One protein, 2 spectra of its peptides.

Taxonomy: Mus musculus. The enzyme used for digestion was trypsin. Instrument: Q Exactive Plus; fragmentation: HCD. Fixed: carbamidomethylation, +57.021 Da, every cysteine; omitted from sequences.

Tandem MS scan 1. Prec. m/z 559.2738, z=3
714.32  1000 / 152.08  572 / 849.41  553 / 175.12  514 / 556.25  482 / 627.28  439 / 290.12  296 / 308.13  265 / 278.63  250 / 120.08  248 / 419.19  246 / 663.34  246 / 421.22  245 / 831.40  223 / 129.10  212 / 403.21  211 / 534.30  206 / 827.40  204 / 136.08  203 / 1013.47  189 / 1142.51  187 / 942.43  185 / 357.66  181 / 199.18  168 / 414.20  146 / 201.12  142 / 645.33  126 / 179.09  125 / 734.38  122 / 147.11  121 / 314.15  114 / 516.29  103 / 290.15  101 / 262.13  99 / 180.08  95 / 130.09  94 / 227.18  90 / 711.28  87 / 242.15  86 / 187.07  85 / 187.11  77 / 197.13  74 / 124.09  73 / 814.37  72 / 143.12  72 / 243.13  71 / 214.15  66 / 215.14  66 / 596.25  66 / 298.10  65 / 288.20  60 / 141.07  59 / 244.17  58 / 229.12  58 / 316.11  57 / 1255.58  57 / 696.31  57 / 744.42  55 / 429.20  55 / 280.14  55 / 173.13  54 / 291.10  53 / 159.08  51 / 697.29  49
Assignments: 175.12: y(1), 290.15: y(2), 419.19: y(3), 556.25: y(4), 278.63: y(4)^2, 627.28: y(5), 314.15: y(5)^2, 714.32: y(6), 357.66: y(6)^2, 827.40: y(7), 414.20: y(7)^2, 942.43: y(8), 1013.47: y(9), 1142.51: y(10), 1255.58: y(11), 180.08: b(1), 308.13: b(2), 421.22: b(3), 534.30: b(4), 663.34: b(5), 734.38: b(6), 849.41: b(7), 696.31: y(6)-18, 697.29: y(6)-17, 403.21: b(3)-18, 516.29: b(4)-18, 645.33: b(5)-18, 831.40: b(7)-18, 152.08: a(1), 280.14: a(2), 141.07: int SA-18, 159.08: int SA, 173.13: int IS-28, 187.07: int AD, 199.18: int LL-28, 201.12: int IS, 214.15: int QL-28, 215.14: int LE-28, 227.18: int LL, 229.12: int DI, 242.15: int QL, 243.13: int LE, 298.10: int EAD-18, 316.11: int EAD, 429.20: int LEAD
First choice: (ac)-HQLLEADISAHEDR
Reliability: fairly confident
Next best: -

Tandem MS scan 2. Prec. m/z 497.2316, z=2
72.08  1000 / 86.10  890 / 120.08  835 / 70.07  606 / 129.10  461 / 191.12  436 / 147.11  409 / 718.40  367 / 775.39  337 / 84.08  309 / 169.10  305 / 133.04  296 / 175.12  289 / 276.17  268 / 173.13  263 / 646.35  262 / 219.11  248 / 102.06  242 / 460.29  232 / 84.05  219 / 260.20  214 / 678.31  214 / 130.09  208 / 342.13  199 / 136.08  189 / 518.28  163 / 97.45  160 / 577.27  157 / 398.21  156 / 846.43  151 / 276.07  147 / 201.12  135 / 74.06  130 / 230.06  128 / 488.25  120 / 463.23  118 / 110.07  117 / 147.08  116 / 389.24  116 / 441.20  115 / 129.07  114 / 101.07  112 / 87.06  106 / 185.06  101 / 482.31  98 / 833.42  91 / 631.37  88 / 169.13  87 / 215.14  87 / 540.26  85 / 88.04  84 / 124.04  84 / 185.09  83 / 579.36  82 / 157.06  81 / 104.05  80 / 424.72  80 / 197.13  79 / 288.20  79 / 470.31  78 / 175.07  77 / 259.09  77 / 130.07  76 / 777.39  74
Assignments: 147.11: y(1), 260.20: y(2), 389.24: y(3), 518.28: y(4), 631.37: y(5), 718.40: y(6), 833.42: y(7), 276.07: b(2), 129.10: y(1)-18, 130.09: y(1)-17, 133.04: a(1), 84.05: imm E-18, 84.08: imm K-17, 86.10: imm L/I, 102.06: imm E
First choice: CN(deam)SLEEIK
Reliability: confident
Next best: -

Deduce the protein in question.
Spectrin alpha chain, non-erythrocytic 1 (Sptan1, P16546).